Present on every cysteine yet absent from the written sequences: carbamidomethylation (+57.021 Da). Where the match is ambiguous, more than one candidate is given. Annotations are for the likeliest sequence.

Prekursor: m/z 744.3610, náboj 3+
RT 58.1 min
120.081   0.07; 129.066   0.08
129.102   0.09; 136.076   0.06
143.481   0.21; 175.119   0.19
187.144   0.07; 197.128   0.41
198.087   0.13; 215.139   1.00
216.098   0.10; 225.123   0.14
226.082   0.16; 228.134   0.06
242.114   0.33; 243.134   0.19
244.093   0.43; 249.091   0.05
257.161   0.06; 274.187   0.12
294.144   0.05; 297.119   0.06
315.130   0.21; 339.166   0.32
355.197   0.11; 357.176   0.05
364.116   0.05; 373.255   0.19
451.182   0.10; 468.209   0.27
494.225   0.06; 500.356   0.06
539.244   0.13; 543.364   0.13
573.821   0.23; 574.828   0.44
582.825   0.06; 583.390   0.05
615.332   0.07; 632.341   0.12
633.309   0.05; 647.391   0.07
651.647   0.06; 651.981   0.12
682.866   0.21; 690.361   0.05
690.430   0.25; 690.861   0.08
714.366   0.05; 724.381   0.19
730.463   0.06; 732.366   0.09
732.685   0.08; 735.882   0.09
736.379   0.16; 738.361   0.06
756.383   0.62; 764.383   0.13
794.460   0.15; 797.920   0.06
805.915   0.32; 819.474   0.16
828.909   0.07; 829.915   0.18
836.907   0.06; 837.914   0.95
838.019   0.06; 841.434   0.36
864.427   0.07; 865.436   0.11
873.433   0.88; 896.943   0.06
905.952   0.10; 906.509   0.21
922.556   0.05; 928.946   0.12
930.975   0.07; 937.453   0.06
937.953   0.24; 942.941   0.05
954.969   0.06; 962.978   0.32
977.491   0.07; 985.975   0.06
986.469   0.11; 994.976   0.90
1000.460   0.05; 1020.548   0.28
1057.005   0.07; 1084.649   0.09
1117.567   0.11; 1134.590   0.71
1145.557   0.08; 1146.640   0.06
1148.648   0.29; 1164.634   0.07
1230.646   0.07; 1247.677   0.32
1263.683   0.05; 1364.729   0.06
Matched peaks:
175.119 → y1 +R
274.187 → y2 +V
500.356 → y4 +LL
647.391 → y5 +M[Oxidation]
794.460 → y6 +F
922.556 → y7 +K
1148.648 → y9 +PE
574.828 → y9++
1263.683 → y10 +D
632.341 → y10++
1364.729 → y11 +T
682.866 → y11++
764.383 → y12++ +M[Dioxidation]
837.914 → y13++ +F
873.433 → y14++ +A
937.953 → y15++ +E
994.976 → y16++ +N
243.134 → b2 +EI
357.176 → b3 +N
257.161 → y2-NH3
583.390 → y5-CH4SO
730.463 → y6-CH4SO
1084.649 → y9-CH4SO
805.915 → y13-CH4SO++
828.909 → y13-H2O++
841.434 → y14-CH4SO++
864.427 → y14-H2O++
905.952 → y15-CH4SO++
928.946 → y15-H2O++
962.978 → y16-CH4SO++
985.975 → y16-H2O++
986.469 → y16-NH3++
225.123 → b2-H2O
339.166 → b3-H2O
468.209 → b4-H2O
539.244 → b5-H2O
215.139 → a2
738.361 → precursor-H2O+++
216.098 → int. NE-CO
226.082 → int. NE-H2O
228.134 → int. IN
244.093 → int. NE
297.119 → int. NEA-H2O
315.130 → int. NEA
355.197 → int. PEK
120.081 → imm(F)
Top candidate: EINEAFM[Dioxidation]TDPEKFM[Oxidation]LLVR - probable
Calculated monoisotopic mass: 2230.0650 Da
Share of listed intensity explained: 58%
Bonds covered: 14 of 17
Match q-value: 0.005
Species: Caenorhabditis elegans
Residues whose order the peaks leave open: E1-I2, P10-E11

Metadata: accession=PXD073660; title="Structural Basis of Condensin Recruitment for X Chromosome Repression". The biological source of the sample is Caenorhabditis elegans. The sample: treatment: BS3 cross-linking; dose: 0.5 mM BS3; extract: in-gel trypsin digest of cross-linked bands. Enzyme used for proteolysis: trypsin. Mass spectrometer: Orbitrap Ascend.